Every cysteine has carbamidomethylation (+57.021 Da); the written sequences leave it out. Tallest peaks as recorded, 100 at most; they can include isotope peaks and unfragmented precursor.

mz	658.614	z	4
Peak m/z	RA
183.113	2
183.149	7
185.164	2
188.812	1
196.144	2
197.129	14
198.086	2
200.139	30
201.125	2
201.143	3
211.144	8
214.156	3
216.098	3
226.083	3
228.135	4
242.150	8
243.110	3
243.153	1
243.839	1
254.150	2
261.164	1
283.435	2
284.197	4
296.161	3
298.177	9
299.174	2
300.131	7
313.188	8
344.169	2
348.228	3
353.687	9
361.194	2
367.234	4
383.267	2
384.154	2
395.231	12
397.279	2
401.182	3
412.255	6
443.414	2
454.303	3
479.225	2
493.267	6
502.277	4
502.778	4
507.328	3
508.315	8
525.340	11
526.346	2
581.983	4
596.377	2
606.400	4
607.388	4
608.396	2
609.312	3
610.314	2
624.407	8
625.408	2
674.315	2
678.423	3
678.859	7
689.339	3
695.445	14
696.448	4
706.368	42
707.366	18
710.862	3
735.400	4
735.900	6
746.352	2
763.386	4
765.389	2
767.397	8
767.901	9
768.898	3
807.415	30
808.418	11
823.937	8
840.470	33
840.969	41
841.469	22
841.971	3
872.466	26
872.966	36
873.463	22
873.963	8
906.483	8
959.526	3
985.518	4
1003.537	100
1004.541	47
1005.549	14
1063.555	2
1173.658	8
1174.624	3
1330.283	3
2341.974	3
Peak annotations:
* 361.19 = y2
* 609.31 = y4
* 706.37 = y5
* 353.69 = y5(2+)
* 807.42 = y6
* 906.48 = y7
* 1003.54 = y8
* 502.28 = y8(2+)
* 242.15 = b2
* 313.19 = b3
* 412.26 = b4
* 525.34 = b5
* 624.41 = b6
* 695.45 = b7
* 344.17 = y2-NH3
* 689.34 = y5-NH3
* 985.52 = y8-H2O
* 493.27 = y8-H2O(2+)
* 296.16 = b3-NH3
* 395.23 = b4-NH3
* 507.33 = b5-H2O
* 508.32 = b5-NH3
* 606.40 = b6-H2O
* 607.39 = b6-NH3
* 678.42 = b7-NH3
* 214.16 = a2
* 183.11 = int VT-H2O
* 183.15 = int LP-CO
* 197.13 = int PV
* 198.09 = int TN-H2O
* 201.13 = int VT
* 211.14 = int LP
* 216.10 = int TN
* 243.11 = int NQ
* 284.20 = int LAV
* 298.18 = int PVT
* 299.17 = int QGL
* 300.13 = int NQG
* 367.23 = int GLPV
* 383.27 = int AVLV
* 397.28 = int LAVL
* 243.15 = b2 M+1
* 502.78 = y8(2+) M+1
* 526.35 = b5 M+1
* 608.40 = b6-NH3 M+1
* 610.31 = y4 M+1
* 625.41 = b6 M+1
* 696.45 = b7 M+1
* 707.37 = y5 M+1
* 808.42 = y6 M+1
* 1004.54 = y8 M+1
* 1005.55 = y8 M+2
Putative peptide: QLAVLVAFSSVTNQGLPVTPTFWR
Posterior probability: 99%
Not ruled out: none
Modifications: none
Molecular formula: C123H191N31O33
Intensity explained: 59%
Cleavages seen: 12 of 23
Protein: Myb-binding protein 1A (MYBBP1A, Q9BQG0)
Species: Homo sapiens
Stretches of unproven order: Q1-L2, F8-L16, T21-F22, W23-R24

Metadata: Source organism: Homo sapiens. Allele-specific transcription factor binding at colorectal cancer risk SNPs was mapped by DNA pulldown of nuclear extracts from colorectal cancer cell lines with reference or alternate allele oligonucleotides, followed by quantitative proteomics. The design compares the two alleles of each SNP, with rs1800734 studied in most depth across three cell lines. The sample was digested using trypsin. The data were collected using HCD fragmentation.